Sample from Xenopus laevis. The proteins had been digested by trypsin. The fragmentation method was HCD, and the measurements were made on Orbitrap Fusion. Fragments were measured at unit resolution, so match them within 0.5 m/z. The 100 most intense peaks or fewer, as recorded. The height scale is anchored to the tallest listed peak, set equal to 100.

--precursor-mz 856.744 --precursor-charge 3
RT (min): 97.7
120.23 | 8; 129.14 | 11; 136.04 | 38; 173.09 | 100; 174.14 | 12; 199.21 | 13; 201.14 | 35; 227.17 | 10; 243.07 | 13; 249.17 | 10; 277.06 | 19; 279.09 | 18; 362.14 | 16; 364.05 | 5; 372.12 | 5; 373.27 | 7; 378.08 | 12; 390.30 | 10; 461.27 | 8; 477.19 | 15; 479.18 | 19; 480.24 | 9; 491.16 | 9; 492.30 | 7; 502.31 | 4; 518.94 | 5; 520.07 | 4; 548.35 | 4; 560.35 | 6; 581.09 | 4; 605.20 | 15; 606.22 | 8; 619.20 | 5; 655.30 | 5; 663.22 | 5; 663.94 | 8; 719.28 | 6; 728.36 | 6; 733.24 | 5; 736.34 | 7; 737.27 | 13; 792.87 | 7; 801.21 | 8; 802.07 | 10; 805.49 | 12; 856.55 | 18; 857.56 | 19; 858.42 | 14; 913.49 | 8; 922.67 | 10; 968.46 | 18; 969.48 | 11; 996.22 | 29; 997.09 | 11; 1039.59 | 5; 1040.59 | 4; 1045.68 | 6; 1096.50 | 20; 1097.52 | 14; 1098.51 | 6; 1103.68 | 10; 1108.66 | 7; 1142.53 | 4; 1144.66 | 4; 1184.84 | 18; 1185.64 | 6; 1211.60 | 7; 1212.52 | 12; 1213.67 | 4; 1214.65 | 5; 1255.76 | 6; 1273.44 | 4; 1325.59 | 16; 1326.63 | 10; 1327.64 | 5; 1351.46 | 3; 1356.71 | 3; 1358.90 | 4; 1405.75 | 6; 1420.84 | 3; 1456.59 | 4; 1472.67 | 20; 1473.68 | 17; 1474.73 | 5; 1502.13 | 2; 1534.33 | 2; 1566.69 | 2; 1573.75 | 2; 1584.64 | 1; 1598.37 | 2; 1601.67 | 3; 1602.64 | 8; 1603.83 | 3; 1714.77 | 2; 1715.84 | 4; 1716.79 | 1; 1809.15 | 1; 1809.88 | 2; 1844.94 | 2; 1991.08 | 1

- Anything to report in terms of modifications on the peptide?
  No, there is none to report.

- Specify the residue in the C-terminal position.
  Lysine, written K.

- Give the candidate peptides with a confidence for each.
  SIYDVFELEFNDGAYSLKDGTGK
P(correct): 99%

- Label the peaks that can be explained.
  immonium F = 120.23; y1-H2O = 129.14; immonium Y = 136.04; a2 = 173.09; b2 = 201.14; y4 = 362.14; b3 = 364.05; y5 = 477.19; b4 = 479.18; y6 = 605.20; y13^2+ = 663.22; y14^2+ or b12^2+ = 737.27; y8 = 805.49; y17-H2O^2+ = 913.49; y17^2+ = 922.67; y9 = 968.46; y9 isotope = 969.48; y18^2+ = 996.22; y10 = 1039.59; y19^2+ = 1045.68; b9 or y11 = 1096.50; y21^2+ = 1184.84; y12 = 1211.60; y13 = 1325.59; y13 isotope = 1326.63; y14 or b12 = 1472.67; y15 = 1601.67; y16 = 1714.77